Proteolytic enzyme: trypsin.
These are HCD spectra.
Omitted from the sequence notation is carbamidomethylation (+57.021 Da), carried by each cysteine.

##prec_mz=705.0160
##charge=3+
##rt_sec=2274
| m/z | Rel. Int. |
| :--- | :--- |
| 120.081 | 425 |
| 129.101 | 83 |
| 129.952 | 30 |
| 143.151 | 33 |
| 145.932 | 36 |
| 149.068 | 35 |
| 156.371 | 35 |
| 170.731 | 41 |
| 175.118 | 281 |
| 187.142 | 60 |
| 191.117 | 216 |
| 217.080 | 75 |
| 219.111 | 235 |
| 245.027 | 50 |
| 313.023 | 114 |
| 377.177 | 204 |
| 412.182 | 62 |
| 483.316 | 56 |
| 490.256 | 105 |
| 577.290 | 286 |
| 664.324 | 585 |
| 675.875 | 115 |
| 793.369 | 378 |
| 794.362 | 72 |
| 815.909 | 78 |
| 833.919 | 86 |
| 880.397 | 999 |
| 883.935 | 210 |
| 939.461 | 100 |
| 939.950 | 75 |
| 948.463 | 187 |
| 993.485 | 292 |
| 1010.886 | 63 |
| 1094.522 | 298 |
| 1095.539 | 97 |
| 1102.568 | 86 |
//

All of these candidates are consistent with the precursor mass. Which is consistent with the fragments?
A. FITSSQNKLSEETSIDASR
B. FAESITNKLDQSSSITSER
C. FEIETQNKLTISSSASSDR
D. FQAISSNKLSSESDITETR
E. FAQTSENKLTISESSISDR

Option E: FAQTSENKLTISESSISDR. b and y ions with a match: 2 for A, 2 for B, 2 for C, 2 for D and 11 for E.

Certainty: 0.99
Fragment assignments: y(8) 880.397, y(6) 664.324, F immonium 120.081, y(7) 793.369, y(10) 1094.522, y(9) 993.485, y(5) 577.290, y(1) 175.118, b(2) 219.111, a(2) 191.117, y(16)(2+) 883.935, y(3) 377.177, y(4) 490.256, y(17)-NH3(2+) 939.461, b(10)-H2O 1102.568, internal SE 217.080